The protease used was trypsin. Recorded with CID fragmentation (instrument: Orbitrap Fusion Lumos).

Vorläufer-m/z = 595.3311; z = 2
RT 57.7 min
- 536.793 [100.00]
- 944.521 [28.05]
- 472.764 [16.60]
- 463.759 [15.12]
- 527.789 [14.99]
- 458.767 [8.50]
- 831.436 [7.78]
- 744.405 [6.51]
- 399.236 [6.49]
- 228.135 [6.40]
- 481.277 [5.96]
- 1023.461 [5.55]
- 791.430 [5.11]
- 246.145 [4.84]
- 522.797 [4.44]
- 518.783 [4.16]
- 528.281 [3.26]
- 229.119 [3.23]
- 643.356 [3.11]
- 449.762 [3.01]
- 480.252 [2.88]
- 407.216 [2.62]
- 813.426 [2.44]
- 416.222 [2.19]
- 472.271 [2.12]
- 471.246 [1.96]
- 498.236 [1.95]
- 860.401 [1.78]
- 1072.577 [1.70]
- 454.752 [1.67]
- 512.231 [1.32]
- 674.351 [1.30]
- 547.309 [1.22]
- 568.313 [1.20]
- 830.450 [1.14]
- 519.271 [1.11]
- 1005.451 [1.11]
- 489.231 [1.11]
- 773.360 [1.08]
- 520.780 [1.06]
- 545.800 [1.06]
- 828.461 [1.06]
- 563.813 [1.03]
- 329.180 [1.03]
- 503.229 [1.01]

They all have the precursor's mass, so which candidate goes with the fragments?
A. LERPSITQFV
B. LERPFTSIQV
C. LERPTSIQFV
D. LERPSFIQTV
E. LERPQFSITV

Candidate B. The b and y ion matches total 4 for A, 12 for B, 4 for C, 4 for D and 4 for E.

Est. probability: 99%
Ion assignments:
228.135	y2-H2O
229.119	y2-NH3
246.145	y2
329.180	SIQ internal
399.236	b3
407.216	b7-H2O++
416.222	b7++
463.759	b8-H2O++
472.764	b8++
527.789	b9-H2O++
528.281	b9-NH3++
536.793	b9++
547.309	y5
643.356	b5
674.351	PFTSIQ internal
744.405	b6
791.430	y7
813.426	b7-H2O
831.436	b7
944.521	b8
1072.577	b9